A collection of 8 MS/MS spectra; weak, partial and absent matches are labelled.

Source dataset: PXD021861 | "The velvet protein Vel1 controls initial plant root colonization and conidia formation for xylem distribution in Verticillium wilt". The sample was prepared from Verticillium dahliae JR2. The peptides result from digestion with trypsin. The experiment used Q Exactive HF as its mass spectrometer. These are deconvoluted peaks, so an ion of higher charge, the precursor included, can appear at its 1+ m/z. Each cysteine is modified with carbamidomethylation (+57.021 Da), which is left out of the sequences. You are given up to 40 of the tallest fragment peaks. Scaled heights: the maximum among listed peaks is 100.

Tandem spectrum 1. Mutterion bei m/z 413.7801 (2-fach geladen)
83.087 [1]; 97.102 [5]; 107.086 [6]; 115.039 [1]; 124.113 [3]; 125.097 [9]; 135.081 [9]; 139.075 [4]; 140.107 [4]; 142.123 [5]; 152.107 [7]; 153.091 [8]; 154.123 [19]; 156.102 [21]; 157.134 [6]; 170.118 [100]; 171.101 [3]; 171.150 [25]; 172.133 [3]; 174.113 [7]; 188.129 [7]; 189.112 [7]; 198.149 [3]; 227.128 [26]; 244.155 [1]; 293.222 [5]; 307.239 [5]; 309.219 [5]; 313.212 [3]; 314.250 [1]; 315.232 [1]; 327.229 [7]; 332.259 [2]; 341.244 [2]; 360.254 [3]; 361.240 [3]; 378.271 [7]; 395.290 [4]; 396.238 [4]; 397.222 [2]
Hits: unknown

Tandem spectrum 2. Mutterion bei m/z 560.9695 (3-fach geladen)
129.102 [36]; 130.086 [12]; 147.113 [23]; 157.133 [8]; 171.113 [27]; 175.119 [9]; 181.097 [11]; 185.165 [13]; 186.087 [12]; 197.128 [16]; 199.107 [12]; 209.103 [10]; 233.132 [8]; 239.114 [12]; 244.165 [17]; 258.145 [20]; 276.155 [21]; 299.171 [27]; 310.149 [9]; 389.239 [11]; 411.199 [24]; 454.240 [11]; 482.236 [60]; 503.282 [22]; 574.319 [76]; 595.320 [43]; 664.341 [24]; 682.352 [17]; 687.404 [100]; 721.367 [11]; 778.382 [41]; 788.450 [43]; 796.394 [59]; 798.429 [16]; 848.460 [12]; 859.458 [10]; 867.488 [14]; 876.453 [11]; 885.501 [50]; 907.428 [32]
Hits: not identified

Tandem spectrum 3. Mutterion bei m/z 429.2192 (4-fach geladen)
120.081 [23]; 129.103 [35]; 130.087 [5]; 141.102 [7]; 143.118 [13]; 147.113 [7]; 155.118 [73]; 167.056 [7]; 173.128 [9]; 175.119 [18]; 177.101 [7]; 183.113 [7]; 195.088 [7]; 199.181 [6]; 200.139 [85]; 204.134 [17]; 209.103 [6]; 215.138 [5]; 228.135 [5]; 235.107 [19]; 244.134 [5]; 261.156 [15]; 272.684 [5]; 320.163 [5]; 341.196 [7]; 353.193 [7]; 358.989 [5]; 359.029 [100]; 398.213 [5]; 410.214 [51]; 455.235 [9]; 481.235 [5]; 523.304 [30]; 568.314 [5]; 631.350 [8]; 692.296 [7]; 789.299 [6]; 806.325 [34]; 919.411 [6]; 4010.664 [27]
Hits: no confident match

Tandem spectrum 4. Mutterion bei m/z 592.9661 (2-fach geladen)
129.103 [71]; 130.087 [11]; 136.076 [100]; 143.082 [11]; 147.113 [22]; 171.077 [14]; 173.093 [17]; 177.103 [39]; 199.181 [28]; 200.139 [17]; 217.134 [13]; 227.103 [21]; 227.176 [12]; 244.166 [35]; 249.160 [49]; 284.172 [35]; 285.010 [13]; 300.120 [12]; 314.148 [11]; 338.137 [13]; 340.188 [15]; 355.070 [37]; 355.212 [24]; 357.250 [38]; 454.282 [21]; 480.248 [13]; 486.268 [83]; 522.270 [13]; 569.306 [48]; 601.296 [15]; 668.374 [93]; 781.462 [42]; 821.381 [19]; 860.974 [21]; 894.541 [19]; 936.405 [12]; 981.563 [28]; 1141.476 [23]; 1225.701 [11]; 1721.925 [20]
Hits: no reliable match

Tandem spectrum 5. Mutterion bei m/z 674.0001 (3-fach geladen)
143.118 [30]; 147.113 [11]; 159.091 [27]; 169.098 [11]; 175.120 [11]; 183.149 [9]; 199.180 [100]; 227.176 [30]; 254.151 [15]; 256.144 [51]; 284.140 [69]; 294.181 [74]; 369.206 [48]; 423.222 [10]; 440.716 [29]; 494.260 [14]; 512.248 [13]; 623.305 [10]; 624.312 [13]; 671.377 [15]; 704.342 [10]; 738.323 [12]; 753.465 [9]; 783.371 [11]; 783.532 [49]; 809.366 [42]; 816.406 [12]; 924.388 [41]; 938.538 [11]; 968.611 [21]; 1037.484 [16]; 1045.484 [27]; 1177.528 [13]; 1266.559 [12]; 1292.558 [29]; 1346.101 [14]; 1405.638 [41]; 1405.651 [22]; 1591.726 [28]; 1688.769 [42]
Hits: no peptide assigned

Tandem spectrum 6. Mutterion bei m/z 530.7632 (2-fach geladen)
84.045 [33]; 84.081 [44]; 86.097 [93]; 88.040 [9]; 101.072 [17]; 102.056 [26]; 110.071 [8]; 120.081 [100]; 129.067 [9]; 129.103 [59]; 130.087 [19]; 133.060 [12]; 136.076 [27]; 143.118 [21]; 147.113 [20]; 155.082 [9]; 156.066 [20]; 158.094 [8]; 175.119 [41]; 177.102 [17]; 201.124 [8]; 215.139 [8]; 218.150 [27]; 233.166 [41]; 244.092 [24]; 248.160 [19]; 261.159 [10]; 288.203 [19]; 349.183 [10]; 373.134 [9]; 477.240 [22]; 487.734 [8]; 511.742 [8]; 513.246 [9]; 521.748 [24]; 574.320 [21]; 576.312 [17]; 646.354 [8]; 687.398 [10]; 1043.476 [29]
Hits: none found

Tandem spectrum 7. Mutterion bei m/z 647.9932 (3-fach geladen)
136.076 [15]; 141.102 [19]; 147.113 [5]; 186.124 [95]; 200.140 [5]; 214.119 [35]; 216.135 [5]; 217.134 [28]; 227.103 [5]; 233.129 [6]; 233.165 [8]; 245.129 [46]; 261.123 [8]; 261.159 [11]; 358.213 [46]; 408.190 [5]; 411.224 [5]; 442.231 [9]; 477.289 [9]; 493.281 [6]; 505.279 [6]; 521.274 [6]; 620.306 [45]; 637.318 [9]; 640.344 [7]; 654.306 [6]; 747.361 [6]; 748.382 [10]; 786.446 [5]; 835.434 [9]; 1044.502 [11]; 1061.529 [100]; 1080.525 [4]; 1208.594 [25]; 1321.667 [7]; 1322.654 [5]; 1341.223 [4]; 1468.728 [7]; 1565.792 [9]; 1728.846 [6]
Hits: no reliable match

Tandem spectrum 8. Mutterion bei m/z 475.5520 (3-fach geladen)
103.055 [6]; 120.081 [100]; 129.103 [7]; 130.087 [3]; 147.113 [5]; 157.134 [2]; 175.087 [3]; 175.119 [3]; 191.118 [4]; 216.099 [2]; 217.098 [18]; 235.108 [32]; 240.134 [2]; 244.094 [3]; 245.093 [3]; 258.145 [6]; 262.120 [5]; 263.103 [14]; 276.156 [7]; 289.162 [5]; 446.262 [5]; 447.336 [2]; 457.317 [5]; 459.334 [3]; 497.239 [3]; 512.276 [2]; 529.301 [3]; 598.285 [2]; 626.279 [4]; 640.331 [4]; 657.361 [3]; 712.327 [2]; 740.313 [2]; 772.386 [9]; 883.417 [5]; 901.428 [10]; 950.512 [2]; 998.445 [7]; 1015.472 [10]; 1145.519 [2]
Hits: unidentified